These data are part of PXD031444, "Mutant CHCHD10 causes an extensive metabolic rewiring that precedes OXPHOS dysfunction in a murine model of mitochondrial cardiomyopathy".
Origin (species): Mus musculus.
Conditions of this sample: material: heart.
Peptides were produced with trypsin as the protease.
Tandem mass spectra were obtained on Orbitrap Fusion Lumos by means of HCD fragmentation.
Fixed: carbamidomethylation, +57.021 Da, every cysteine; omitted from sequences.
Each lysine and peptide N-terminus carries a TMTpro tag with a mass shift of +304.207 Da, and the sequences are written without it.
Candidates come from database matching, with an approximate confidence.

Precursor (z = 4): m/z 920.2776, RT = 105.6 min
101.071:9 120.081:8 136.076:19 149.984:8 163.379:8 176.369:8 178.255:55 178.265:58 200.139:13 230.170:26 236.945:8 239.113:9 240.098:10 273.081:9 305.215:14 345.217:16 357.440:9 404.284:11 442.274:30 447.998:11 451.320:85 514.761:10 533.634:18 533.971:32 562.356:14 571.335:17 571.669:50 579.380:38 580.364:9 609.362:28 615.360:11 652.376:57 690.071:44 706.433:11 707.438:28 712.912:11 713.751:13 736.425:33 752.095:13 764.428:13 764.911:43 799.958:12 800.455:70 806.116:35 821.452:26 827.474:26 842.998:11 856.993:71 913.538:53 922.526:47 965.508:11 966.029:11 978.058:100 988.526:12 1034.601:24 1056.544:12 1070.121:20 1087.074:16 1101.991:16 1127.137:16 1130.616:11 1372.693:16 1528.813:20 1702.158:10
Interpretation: HPEKEIEQLIELANYQVLSQQQK
Probability: 99%
Monoisotopic mass: 3677.0610 Da | Precursor mass error: +5.5 ppm | Explained intensity: 60% | Backbone bonds with an ion: 15 of 22 | Measured neutral mass: 3677.081 Da
Peak annotations: 101.071 = imm Q, 136.076 = imm Y, 305.215 = cleaved tag, 442.274 = b(1), 451.320 = y(1), 533.971 = b(8)^3, 562.356 = y(2)-NH3, 571.669 = b(9)^3, 579.380 = y(2), 609.362 = b(10)^3, 615.360 = b(5)^2, 652.376 = b(11)^3, 690.071 = b(12)^3, 707.438 = y(3), 713.751 = b(13)^3, 736.425 = b(7)^2, 800.455 = b(8)^2, 806.116 = b(15)^3, 856.993 = b(9)^2, 913.538 = b(10)^2, 922.526 = y(5), 978.058 = b(11)^2, 1034.601 = b(12)^2, 1070.121 = b(13)^2, 1127.137 = b(14)^2